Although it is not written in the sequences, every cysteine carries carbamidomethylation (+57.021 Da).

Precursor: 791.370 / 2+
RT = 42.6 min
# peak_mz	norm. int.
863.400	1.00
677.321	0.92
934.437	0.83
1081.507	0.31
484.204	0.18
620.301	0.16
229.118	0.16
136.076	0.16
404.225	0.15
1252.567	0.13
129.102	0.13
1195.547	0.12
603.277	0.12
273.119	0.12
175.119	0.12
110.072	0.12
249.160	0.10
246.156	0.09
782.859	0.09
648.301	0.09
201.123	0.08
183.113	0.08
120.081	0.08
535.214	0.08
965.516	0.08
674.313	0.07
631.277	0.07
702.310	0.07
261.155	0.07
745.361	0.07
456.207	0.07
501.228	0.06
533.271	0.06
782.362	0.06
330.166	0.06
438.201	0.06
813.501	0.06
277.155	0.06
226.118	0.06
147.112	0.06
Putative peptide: LDTGNFAWGSEGTAR (prob. 99%)
Molecular formula: C68H100N20O24; Intensity explained: 80%; Protein match: 40S ribosomal protein S8 (PSYICH_LOCUS3576, A0A9P0GAX2); Residues: 60-74; Taxon: Psylliodes chrysocephalus; Order not fixed by the main ion series: L1-D2, G12-T13
Peak annotations: F immonium at 120.081, y1 at 175.119, a2 at 201.123, b2 at 229.118, y2 at 246.156, internal TGN at 273.119, b3 at 330.166, y4 at 404.225, b5-NH3 at 484.204, b5 at 501.228, y5 at 533.271, y6-NH3 at 603.277, y6 at 620.301, b6-NH3 at 631.277, b6 at 648.301, y7 at 677.321, b7-NH3 at 702.310, prec-H2O++ at 782.362, prec-NH3++ at 782.859, y8 at 863.400, y9 at 934.437, y10 at 1081.507, y11 at 1195.547, y12 at 1252.567

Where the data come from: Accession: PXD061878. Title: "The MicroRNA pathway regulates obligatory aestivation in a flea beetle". Species: Psylliodes chrysocephalus. Conditions of this sample: material: whole body, adult females (pool of 4). Digestion: trypsin. Spectra were recorded on Q Exactive using HCD fragmentation.